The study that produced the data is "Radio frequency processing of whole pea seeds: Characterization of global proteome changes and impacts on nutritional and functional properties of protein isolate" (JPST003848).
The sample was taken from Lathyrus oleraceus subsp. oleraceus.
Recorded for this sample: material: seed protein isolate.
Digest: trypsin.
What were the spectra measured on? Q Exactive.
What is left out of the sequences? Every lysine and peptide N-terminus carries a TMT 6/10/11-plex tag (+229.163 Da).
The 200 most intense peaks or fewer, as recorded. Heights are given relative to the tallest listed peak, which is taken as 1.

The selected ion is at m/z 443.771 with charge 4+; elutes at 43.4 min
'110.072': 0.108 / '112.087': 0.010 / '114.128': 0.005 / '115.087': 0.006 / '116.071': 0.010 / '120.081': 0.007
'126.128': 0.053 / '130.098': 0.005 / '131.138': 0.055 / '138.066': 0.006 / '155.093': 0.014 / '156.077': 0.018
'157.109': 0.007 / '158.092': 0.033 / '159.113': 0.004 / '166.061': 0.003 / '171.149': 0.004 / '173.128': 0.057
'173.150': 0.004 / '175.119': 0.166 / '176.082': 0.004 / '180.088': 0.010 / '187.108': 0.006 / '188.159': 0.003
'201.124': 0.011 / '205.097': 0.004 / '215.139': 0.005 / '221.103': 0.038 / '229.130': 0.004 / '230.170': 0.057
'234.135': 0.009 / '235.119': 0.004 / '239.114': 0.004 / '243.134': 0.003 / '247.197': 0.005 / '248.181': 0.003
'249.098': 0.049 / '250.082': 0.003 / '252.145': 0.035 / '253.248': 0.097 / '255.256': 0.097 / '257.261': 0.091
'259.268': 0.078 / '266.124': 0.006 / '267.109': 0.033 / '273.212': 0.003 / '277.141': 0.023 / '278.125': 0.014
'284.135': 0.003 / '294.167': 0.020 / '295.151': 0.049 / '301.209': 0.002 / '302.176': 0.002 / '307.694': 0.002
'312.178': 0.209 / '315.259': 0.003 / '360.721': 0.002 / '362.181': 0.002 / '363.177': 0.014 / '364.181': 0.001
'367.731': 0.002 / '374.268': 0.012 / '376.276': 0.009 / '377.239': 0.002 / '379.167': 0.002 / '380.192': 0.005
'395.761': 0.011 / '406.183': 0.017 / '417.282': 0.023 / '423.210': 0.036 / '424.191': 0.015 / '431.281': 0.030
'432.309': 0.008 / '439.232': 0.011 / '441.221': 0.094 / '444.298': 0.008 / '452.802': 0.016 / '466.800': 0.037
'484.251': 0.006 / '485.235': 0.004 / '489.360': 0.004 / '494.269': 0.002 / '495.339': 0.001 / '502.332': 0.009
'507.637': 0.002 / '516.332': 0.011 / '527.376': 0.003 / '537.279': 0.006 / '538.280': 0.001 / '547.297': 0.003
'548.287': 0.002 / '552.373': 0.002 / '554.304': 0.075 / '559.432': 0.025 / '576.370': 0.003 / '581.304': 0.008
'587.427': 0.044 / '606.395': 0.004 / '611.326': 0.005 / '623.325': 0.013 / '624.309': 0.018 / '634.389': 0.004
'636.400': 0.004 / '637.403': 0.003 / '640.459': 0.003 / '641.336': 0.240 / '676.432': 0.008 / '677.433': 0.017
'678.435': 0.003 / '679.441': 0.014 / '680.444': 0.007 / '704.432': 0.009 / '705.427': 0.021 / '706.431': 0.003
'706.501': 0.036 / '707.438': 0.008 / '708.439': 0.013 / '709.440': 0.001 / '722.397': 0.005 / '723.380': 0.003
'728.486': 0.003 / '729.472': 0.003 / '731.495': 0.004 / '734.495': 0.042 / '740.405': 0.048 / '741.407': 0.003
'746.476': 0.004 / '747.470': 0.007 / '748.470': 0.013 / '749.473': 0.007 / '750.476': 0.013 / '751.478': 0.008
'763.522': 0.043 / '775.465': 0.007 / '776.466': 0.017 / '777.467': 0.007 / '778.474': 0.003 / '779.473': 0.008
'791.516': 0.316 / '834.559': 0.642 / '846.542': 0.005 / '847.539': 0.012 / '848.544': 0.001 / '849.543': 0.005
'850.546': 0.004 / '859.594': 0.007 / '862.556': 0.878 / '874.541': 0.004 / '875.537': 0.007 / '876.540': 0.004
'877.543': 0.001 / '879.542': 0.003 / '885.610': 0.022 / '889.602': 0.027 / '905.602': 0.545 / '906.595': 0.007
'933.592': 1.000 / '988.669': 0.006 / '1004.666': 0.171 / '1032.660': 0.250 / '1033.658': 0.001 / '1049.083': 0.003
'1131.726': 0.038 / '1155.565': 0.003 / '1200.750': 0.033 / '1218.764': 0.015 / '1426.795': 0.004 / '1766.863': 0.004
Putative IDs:
* KFGAAVVSLEHR: almost certain
Modified residues: only the fixed ones
Chemical formula: C75[13C]8H136N20[15N]2O20
Monoisotopic mass: 1771.0510 Da
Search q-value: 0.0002
Neutral mass: 1771.055 Da
Stretches of unproven order: none
Annotated peaks:
- 110.072: immonium H
- 112.087: immonium R-NH3
- 120.081: immonium F
- 126.128: tag reporter
- 131.138: tag reporter
- 157.109: y1-H2O
- 158.092: y1-NH3
- 159.113: int. VS-CO
- 173.128: int. SL-CO
- 175.119: y1
- 187.108: int. VS
- 201.124: int. SL
- 205.097: int. FG
- 215.139: int. LE-CO
- 230.170: whole tag
- 239.114: int. EH-CO
- 243.134: int. LE
- 249.098: int. EH-H2O
- 267.109: int. EH
- 294.167: y2-H2O
- 295.151: y2-NH3
- 312.178: y2
- 362.181: int. LEH-H2O
- 380.192: int. LEH
- 423.210: y3-H2O
- 424.191: y3-NH3
- 441.221: y3
- 537.279: y4-NH3
- 538.280: y4-NH3 13C
- 554.304: y4
- 559.432: a1
- 587.427: b1
- 623.325: y5-H2O
- 624.309: y5-NH3
- 641.336: y5
- 706.501: a2
- 722.397: y6-H2O
- 723.380: y6-NH3
- 734.495: b2
- 740.405: y6
- 741.407: y6 13C
- 763.522: a3
- 791.516: b3
- 834.559: a4
- 862.556: b4
- 905.602: a5
- 933.592: b5
- 1004.666: a6
- 1032.660: b6
- 1033.658: b6 13C
- 1131.726: b7
- 1200.750: b8-H2O
- 1218.764: b8